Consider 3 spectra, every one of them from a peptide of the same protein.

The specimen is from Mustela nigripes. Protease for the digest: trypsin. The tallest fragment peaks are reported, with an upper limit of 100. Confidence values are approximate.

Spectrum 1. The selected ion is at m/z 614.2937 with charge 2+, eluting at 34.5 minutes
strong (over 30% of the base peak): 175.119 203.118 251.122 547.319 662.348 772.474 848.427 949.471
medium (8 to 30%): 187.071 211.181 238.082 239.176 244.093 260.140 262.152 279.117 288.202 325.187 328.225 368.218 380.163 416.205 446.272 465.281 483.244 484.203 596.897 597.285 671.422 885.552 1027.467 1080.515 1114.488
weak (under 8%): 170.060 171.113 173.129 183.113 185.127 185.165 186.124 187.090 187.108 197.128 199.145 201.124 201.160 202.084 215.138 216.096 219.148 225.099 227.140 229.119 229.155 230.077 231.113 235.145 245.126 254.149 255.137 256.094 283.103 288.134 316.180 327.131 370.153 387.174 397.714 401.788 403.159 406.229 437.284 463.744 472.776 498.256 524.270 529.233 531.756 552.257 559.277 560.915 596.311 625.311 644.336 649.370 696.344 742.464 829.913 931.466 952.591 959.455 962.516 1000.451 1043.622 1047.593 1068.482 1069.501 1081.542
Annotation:
175.119 y1+
245.126 y2-NH3+
251.122 a2+
262.152 y2+
279.117 b2+
380.163 b3+
403.159 int TWD
416.205 y7-NH3++
446.272 y4+
531.756 y9-H2O++
547.319 y5+
644.336 y6-H2O+
662.348 y6+
848.427 y7+
931.466 y8-H2O+
949.471 y8+
1080.515 y9+
Putative peptide: FMTWDTALSR (secure)

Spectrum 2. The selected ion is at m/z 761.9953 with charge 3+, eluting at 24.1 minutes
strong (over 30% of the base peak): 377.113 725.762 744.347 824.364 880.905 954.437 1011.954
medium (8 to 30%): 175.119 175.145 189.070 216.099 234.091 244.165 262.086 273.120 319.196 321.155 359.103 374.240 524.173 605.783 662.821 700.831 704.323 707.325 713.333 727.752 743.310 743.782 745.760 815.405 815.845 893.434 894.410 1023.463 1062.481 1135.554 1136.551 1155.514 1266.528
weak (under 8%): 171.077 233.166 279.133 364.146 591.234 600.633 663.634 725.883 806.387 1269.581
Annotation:
175.119 y1+
234.091 a2+
262.086 b2+
321.155 y2-NH3+
359.103 b3-H2O+
377.113 b3+
700.831 y11++
744.347 y12++
815.405 y6+
815.845 y13-NH3++
824.364 y13++
880.905 y14++
954.437 y15++
1011.954 y16++
1062.481 y17++
1269.581 y10-NH3+
Putative peptide: C(cam)TDFLC(cam)SNAERDQSVYYR (secure)
Another precursor seems to contribute: NTGILESVTEQDSK, charge 2, m/z 760.88; its peaks: b2+ 216.099, b3+ 273.120, y6+ 707.325, y7+ 806.387, y10+ 1135.554

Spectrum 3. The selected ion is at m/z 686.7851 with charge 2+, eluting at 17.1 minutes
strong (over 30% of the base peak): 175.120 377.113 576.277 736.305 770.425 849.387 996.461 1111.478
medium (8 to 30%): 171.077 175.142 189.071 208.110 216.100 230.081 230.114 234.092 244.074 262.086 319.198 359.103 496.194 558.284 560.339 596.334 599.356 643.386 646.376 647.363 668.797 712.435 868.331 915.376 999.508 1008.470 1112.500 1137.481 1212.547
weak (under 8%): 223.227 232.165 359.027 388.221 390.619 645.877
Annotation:
175.120 y1+
234.092 a2+
244.074 b2-H2O+
262.086 b2+
359.103 b3-H2O+
377.113 b3+
576.277 y5+
736.305 y6+
849.387 y7+
996.461 y8+
1111.478 y9+
1212.547 y10+
Putative peptide: C(cam)TDFLC(cam)SNAER (secure)

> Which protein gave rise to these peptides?
GLIPR1 like 2 (GLIPR1L2, M3Z1A5, Mustela putorius).

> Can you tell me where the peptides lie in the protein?
FMTWDTALSR (71-80), CTDFLCSNAER (212-222), CTDFLCSNAERDQSVYYR (212-229).

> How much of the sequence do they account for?
28 of 354 residues, which is 8%.